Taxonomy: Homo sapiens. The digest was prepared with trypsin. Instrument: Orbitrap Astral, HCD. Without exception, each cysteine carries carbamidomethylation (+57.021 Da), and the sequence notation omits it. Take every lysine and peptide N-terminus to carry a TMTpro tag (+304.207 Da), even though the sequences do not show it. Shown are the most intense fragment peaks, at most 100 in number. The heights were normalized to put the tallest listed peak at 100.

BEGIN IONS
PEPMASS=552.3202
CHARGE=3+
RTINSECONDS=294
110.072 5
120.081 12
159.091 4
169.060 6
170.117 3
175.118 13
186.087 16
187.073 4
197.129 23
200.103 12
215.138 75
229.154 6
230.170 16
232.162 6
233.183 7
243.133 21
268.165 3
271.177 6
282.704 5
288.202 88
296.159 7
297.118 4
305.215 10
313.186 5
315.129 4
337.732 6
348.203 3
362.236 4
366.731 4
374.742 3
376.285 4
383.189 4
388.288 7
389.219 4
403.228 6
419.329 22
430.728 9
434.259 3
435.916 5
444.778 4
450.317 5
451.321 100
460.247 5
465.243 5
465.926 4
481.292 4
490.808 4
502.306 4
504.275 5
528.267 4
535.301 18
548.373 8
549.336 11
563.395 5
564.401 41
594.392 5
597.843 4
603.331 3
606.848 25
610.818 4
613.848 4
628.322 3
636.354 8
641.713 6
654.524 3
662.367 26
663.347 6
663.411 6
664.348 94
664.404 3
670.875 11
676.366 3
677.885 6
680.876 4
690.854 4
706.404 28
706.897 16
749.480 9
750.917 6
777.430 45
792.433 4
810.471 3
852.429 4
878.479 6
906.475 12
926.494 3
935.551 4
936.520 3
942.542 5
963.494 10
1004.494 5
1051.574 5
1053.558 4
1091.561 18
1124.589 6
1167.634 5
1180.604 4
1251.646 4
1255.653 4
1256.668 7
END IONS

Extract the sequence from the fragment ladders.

The precursor is at m/z 552.3202, its charge is 3+, and its neutral mass is 1653.939 Da.

y series from the C-terminal end, starting value H2O + H+ (19.018):
y1 451.321: +432.303 = K(+304.21)
y2 564.401: +113.080 = L/I
y4 749.480: +185.079 = a gap, perhaps A + N, or G + Q
Mass difference, last y ion to MH+: 905.47 = a gap (residues unknown)

For the b series, read from the N-terminus and start from a proton (1.007):
b2 535.301: +534.294 = a gap, perhaps E + T, after taking off the terminal +304.21
b3 664.348: +129.047 = E
b4 777.430: +113.082 = L/I
b5 906.475: +129.045 = E
b6 963.494: +57.019 = G
b7 1091.561: +128.067 = Q
From the final b ion to the whole peptide (MH+ minus water): 545.37 = a gap, perhaps K(+304.21) + L/I

From these steps alone: <534.294>ELEGQLK. Each L may be isoleucine.

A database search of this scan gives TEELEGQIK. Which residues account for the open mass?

534.294 = [TMTpro]-TE (calculated 534.297)
The whole peptide comes to 1653.943 Da, against 1653.939 measured.

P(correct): 0.99
Assignments: 282.704 y2++, 297.118 EGQ-H2O internal, 305.215 intact tag, 315.129 EGQ internal, 366.731 y4-NH3++, 451.321 y1+, 535.301 b2+, 564.401 y2+, 636.354 a3+, 664.348 b3+, 749.480 y4+, 777.430 b4+, 878.479 a5+, 906.475 b5+, 963.494 b6+, 1091.561 b7+